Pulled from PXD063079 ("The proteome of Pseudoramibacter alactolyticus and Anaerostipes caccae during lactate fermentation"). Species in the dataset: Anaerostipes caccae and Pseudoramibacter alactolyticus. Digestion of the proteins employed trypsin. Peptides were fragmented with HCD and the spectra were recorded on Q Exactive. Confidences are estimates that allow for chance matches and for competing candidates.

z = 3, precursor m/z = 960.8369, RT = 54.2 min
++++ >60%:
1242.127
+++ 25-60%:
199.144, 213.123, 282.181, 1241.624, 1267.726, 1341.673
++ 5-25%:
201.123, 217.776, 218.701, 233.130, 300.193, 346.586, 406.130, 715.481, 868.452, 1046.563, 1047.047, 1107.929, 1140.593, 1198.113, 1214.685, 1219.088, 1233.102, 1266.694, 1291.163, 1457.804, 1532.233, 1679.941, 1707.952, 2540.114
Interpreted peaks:
- b2, 199.144
- int VT, 201.123
- b3-18, 282.181
- b3, 300.193
- y6, 715.481
- y15^2, 868.452
- y18^2, 1046.563
- y20^2, 1140.593
- y21^2, 1198.113
- y11, 1214.685
- y22-17^2, 1233.102
- y22^2, 1241.624
- y22^2 M+1, 1242.127
- y23^2, 1291.163
- y24^2, 1341.673
- y13, 1457.804
Call: VVTVSDSTGWIYDKDGIDVDLLKDVK (prob. 90%)
Modifications: none; Chemical formula: C129H206N30O44; Mass error: +2.9 ppm; Matched intensity: 61%; Protein match: Glutamate dehydrogenase (ANACAC_03049, B0MHT7); Order not shown by the fragments: S7-T8, G9-I11, Y12-D13, K14-D15, G16-D20, L21-K26